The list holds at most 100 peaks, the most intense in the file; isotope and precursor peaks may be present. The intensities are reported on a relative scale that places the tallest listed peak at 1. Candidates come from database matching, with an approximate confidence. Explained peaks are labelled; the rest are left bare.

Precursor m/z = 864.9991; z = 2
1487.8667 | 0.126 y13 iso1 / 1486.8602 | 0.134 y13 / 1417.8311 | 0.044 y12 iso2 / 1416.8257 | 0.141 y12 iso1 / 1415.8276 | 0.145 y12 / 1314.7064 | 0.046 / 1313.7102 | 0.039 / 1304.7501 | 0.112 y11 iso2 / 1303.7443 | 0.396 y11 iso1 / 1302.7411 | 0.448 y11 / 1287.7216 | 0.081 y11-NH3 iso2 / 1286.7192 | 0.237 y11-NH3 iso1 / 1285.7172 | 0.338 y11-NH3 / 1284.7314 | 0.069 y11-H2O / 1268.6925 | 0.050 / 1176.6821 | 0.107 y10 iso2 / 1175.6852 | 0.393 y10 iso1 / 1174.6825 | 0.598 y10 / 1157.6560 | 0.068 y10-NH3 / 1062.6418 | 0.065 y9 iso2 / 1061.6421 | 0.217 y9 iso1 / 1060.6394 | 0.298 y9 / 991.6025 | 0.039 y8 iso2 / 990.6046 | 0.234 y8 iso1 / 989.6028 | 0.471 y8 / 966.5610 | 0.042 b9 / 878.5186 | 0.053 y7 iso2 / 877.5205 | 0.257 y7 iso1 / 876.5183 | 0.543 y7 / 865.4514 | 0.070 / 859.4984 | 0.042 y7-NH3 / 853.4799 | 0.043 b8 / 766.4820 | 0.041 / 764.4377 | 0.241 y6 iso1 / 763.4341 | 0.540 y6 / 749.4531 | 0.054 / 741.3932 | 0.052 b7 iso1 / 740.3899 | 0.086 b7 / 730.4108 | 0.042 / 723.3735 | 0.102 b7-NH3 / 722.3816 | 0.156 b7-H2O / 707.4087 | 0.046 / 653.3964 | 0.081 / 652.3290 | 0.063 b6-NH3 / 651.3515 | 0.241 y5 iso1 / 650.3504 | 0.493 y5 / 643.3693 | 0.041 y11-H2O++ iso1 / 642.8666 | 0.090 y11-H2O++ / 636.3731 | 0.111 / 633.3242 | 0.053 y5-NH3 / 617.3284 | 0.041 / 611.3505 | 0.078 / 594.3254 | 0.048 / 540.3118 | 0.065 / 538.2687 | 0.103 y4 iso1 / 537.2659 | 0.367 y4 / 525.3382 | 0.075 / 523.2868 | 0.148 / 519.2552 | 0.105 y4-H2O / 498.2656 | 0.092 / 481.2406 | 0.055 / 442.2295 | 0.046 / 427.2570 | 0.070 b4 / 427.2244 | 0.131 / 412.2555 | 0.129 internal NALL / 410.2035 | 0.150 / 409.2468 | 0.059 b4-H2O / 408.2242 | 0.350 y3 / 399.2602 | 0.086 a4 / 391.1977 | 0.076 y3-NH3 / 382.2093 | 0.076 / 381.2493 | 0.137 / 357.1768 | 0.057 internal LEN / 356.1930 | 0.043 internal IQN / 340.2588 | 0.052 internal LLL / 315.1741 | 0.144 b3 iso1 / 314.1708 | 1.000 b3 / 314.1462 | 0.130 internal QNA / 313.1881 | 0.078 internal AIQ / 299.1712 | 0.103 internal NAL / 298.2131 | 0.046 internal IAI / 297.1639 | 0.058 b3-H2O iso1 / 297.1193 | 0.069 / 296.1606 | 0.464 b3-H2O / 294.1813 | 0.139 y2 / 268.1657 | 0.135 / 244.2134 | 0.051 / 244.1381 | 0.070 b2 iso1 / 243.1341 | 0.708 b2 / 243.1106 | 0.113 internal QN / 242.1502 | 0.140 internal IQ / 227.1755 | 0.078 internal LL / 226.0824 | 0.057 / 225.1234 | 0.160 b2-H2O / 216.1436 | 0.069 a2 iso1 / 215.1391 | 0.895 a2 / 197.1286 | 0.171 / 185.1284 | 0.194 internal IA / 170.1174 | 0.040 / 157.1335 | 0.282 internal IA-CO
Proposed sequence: EIAIQNALLLLENFK 99%
Modified residues: none
Error: +0.9 ppm
Bond coverage: 12 of 14
From protein: Vesicle-fusing ATPase (EHI_004640, C4LYS4)
Observed mass: 1727.984 Da

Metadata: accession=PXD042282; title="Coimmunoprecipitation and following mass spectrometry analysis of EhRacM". The sample was obtained from Entamoeba histolytica HM-1:IMSS. Recorded for this sample: strain: HM-1:IMSS; material: trophozoites; genotype: HA-EhRacM overexpression; treatment: DSP crosslinking; medium: BIS medium; extract: anti-HA co-immunoprecipitation eluate. Proteins were digested with trypsin. MS/MS acquired on Orbitrap Fusion Lumos.